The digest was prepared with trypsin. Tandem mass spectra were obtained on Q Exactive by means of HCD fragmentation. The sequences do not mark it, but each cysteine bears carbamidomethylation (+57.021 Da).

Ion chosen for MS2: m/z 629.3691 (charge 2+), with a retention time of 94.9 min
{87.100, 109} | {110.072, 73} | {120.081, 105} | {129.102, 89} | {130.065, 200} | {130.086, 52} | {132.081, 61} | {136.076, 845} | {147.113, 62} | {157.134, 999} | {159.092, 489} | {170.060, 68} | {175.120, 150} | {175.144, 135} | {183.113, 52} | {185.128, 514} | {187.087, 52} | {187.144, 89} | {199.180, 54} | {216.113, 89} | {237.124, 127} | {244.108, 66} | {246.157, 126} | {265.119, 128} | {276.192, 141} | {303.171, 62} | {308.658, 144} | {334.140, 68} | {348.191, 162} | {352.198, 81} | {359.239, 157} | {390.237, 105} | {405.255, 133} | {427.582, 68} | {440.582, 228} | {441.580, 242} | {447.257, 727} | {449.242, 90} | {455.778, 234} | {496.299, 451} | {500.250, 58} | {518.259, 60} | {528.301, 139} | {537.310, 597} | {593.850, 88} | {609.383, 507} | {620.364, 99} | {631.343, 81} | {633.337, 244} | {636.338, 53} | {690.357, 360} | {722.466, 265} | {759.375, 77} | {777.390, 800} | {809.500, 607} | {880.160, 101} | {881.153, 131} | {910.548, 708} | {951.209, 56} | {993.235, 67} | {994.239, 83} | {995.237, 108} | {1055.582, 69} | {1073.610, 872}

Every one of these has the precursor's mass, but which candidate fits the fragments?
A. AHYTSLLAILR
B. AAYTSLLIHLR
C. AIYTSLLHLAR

Answer: C

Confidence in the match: 99%
Peak assignments: y1 +R 175.12, y2 +A 246.16, y3 +L 359.24, y4 +H 496.30, y5 +L 609.38, y6 +L 722.47, y7 +S 809.50, y7++ 405.26, y8 +T 910.55, y8++ 455.78, y9 +Y 1073.61, y9++ 537.31, y10++ +I 593.85, b2 +AI 185.13, b3 +Y 348.19, b4 +T 449.24, y9-H2O++ 528.30, b5-H2O 518.26, b6-H2O 631.34, a2 157.13, prec-H2O++ 620.36, internal-YT-CO 237.12, internal-YT 265.12, imm(H) 110.07, imm(Y) 136.08